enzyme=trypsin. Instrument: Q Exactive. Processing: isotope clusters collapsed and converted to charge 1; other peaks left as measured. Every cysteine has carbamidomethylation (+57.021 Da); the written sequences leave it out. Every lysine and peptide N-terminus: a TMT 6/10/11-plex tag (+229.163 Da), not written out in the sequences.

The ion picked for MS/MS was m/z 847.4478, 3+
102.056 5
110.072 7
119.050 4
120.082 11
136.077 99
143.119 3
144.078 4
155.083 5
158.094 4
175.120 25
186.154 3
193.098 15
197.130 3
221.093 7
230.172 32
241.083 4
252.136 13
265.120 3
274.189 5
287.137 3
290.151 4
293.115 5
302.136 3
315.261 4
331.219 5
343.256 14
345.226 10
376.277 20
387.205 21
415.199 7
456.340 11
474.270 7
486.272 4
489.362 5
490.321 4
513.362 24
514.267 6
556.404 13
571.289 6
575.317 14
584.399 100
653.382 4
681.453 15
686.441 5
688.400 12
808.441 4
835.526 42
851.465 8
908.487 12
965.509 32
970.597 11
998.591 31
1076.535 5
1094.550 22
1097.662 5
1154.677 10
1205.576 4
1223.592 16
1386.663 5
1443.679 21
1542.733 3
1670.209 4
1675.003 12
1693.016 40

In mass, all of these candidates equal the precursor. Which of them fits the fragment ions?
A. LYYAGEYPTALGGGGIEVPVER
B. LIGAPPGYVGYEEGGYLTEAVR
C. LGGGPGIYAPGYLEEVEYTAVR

Candidate B.

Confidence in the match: confident, 99%
Matched peaks: 175.120 is y1, 274.189 is y2, 345.226 is y3, 474.270 is y4, 575.317 is y5, 688.400 is y6, 851.465 is y7, 908.487 is y8, 965.509 is y9, 1094.550 is y10, 1223.592 is y11, 1386.663 is y12, 1443.679 is y13, 343.256 is b1, 456.340 is b2, 513.362 is b3, 584.399 is b4, 681.453 is b5, 835.526 is b7, 998.591 is b8, 1097.662 is b9, 1154.677 is b10, 158.094 is y1-17, 1076.535 is y10-18, 1205.576 is y11-18, 315.261 is a1, 556.404 is a4, 970.597 is a8, 155.083 is internal PG, 193.098 is internal GY-28, 221.093 is internal GY, 252.136 is internal PPG, 265.120 is internal YE-28, 293.115 is internal YE, 302.136 is internal TEA, 415.199 is internal PPGY, 514.267 is internal PPGYV, 571.289 is internal PPGYVG, 102.056 is imm E, 136.077 is imm Y, 230.172 is intact tag